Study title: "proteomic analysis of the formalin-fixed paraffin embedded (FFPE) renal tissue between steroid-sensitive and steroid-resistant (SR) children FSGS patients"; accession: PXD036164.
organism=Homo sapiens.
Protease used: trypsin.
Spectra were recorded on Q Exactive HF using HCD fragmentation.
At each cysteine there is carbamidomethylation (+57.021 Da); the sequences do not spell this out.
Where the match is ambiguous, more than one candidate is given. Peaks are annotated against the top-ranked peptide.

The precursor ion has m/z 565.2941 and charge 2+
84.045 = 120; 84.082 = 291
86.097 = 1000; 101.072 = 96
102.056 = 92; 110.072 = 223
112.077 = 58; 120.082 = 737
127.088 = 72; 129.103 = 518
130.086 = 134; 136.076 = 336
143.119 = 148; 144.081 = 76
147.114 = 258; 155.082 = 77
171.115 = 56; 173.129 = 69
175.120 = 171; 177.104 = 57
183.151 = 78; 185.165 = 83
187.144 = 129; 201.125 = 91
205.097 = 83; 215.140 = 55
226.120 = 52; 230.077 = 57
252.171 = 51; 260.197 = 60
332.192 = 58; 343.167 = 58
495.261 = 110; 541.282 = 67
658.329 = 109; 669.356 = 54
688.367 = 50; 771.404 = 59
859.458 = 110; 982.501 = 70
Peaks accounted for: 84.082 is imm. K-NH3 | 86.097 is imm. L/I | 120.082 is imm. F | 127.088 is internal GP-CO | 129.103 is y1-H2O | 130.086 is y1-NH3 | 136.076 is imm. Y | 147.114 is y1 | 155.082 is internal GP | 177.104 is a2 | 205.097 is b2 | 332.192 is y3 | 495.261 is y4 | 658.329 is y5 | 771.404 is y6 | 982.501 is y9
Likeliest peptide: FGGPLYYANK (confidence 0.99)
PTMs: none; Calculated mass: 1128.5604 Da; Explained intensity: 65%